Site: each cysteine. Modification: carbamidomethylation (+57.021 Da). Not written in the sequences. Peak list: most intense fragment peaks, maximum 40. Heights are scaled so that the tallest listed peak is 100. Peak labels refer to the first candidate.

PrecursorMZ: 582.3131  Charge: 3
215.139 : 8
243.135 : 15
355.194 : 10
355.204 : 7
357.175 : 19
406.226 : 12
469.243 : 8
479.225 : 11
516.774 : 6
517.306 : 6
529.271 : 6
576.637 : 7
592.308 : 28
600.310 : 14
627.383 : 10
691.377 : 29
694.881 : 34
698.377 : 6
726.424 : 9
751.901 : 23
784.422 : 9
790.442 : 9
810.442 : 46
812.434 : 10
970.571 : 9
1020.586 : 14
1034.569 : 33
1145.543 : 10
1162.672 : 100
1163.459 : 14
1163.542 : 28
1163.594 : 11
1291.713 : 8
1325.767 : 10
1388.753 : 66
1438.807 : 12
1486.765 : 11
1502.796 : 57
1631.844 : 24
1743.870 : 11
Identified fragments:
479.225	y5
592.308	y6
691.377	y7
790.442	y8
1034.569	y10
1162.672	y11
1291.713	y12
1388.753	y13
694.881	y13++
1502.796	y14
751.901	y14++
1631.844	y15
243.135	b2
357.175	b3
627.383	y7-CH4SO
970.571	y10-CH4SO
1438.807	y14-CH4SO
469.243	b8-H2O++
215.139	a2
576.637	parent-NH3+++
355.194	PEK internal
Putative IDs:
1. LENPEKPFVVIM[Oxidation]GGAK: 99%
Elemental formula: C79H129N19O23S
Calculated mass: 1743.9229 Da
Precursor mass error: -3.1 ppm
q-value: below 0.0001
Protein match: Phosphoglycerate kinase (pgk, B2UKW8)
Protein's organism: Akkermansia muciniphila
Measured neutral mass: 1743.917 Da

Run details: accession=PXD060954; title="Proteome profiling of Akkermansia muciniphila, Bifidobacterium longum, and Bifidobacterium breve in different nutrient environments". The sample was taken from Akkermansia muciniphila ATCC BAA-835. Recorded for this sample: strain: ATCC BAA-835; treatment: monoculture; medium: BHI base medium; material: cell pellet; time: 24 h. Enzymatic digestion was performed using trypsin. These spectra were measured on timsTOF Pro.